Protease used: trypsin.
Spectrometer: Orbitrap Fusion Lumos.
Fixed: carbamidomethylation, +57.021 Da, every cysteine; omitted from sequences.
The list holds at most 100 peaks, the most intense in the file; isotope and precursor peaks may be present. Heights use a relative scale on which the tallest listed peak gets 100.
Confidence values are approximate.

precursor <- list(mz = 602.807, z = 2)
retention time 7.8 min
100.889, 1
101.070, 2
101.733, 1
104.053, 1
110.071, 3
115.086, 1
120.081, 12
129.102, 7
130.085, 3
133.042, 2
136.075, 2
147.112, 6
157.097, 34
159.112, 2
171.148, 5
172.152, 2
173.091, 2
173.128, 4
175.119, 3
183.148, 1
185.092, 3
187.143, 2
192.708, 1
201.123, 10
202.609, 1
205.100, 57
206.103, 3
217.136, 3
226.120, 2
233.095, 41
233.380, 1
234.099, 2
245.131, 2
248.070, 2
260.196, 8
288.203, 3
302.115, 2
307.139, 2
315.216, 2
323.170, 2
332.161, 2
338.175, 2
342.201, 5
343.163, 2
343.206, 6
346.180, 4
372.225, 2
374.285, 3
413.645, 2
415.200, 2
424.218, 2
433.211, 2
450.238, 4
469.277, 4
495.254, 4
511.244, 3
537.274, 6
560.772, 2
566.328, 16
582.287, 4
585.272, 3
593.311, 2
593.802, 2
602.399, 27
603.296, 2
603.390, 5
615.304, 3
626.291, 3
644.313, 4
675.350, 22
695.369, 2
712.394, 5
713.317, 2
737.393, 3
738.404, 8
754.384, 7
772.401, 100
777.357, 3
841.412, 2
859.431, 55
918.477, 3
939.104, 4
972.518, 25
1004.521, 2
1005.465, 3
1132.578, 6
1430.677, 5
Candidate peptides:
  TMISPPQTAMK (confidence 0.99)
PTMs: none | Formula: C51H89N13O16S2 | Monoisotopic mass: 1203.5992 Da | Cleavages seen: 6 of 10 | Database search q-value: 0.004 | Neutral mass: 1203.599 Da | Order not fixed by the main ion series: T1-M2, P6-Q7, T8-M10
What each peak is: 101.070 [Imm-Q]; 104.053 [Imm-M]; 129.102 [y1-H2O]; 130.085 [y1-NH3]; 147.112 [y1]; 157.097 [int SP-CO]; 173.091 [int TA]; 173.128 [int IS-CO]; 185.092 [int SP]; 201.123 [int IS]; 205.100 [a2]; 206.103 [a2 13C]; 217.136 [int MI-CO]; 226.120 [int PQ]; 233.095 [b2]; 234.099 [b2 13C]; 245.131 [int MI]; 323.170 [int PPQ]; 332.161 [y3-NH3]; 338.175 [y6^2+]; 346.180 [b3]; 415.200 [b4-H2O]; 424.218 [int PPQT]; 433.211 [b4]; 450.238 [y4]; 495.254 [int PPQTA]; 593.802 [precursor-H2O^2+]; 675.350 [y6]; 754.384 [y7-H2O]; 772.401 [y7]; 859.431 [y8]; 972.518 [y9]